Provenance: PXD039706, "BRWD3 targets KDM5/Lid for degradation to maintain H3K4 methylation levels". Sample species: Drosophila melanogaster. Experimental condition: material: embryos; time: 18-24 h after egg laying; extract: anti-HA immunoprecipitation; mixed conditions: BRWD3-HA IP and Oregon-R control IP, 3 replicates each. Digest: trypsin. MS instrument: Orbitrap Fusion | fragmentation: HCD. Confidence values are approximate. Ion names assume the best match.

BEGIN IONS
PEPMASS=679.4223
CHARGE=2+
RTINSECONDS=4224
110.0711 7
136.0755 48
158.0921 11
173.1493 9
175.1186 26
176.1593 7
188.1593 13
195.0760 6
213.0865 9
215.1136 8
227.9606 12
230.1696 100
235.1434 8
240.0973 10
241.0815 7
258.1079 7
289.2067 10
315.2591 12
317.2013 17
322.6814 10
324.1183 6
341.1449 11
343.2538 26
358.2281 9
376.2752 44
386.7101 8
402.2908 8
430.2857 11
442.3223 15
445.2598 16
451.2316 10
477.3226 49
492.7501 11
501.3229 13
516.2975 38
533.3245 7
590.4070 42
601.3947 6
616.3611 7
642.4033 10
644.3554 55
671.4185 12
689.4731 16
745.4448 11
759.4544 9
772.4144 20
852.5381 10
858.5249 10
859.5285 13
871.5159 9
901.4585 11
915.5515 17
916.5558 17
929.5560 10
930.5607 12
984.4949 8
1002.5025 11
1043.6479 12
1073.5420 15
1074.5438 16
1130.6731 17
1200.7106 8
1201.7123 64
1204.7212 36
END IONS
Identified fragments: {"y1 +R": 175.1186, "y7": 671.4185, "b1 +[+229.1629]-S": 317.2013, "b2 +L": 430.2857, "b3 +A": 501.3229, "y1-NH3": 158.0921, "y2-NH3": 215.1136, "a1": 289.2067, "a2": 402.2908, "cleaved tag": 230.1696}
Candidate sequences:
* [+229.1629]-SLAVSGLGVIGR (90%)
PTMs: a TMT 6/10/11-plex tag on the N-terminus
Chemical formula: C57[13C]4H109N16[15N]O17
Calculated mass: 1356.8292 Da
Explained intensity: 19%
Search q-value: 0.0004
Source protein: DNA topoisomerase 2 (Top2, P15348)
Residues: 447-458
Measured neutral mass: 1356.830 Da